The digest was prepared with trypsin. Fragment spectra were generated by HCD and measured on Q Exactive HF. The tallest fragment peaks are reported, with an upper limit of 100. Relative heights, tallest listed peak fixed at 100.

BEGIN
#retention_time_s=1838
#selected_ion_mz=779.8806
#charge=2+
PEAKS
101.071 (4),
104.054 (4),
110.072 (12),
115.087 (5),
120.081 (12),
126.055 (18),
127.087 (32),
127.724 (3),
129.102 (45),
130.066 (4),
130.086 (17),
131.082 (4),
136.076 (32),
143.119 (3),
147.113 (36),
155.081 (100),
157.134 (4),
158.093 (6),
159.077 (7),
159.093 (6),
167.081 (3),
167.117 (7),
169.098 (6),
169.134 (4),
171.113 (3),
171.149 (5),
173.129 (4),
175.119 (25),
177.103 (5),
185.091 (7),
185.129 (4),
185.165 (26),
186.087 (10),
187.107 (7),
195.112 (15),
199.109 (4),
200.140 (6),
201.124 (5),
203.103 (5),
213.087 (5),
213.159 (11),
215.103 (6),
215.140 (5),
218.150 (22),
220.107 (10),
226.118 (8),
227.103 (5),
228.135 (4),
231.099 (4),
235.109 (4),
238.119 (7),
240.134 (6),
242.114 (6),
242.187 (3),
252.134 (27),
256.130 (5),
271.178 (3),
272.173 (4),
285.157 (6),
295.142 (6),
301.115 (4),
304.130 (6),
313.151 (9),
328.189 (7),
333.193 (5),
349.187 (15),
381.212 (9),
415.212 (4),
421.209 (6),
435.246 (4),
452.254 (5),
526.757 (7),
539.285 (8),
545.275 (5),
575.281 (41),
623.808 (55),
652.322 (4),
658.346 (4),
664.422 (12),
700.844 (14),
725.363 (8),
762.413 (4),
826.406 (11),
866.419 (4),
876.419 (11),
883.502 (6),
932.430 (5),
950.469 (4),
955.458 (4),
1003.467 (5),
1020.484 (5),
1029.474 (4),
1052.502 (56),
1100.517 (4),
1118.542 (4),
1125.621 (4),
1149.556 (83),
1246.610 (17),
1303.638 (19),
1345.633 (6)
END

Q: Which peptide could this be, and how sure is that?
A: ASPGPPPETWSAYAK (0.99)

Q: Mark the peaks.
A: int. PG-CO = 127.087, y1-H2O = 129.102, y1-NH3 = 130.086, a2 = 131.082, immonium Y = 136.076, y1 = 147.113, int. PG = 155.081, b2 = 159.077, immonium W = 159.093, int. SP-H2O = 167.081, int. PP-CO = 167.117, int. SP = 185.091, int. PP = 195.112, int. PE-CO = 199.109, y2-H2O = 200.140, y2-NH3 = 201.124, int. ET-CO = 203.103, int. ET-H2O = 213.087, y2 = 218.150, int. PE = 227.103, a3 = 228.135, int. ET = 231.099, int. AY = 235.109, b3-H2O = 238.119, int. SPG = 242.114, int. PGP = 252.134, b3 = 256.130, a4 = 285.157, b4-H2O = 295.142, b4 = 313.151, int. PGPP = 349.187, y3 = 381.212, int. PPPE = 421.209, y4 = 452.254, y9++ = 526.757, y5 = 539.285, y10++ = 575.281, y11++ = 623.808, y12++ = 652.322, y13++ = 700.844, y6 = 725.363, y7 = 826.406, y8 = 955.458, b10 = 1020.484, y9 = 1052.502, y10 = 1149.556, y11 = 1246.610, y12 = 1303.638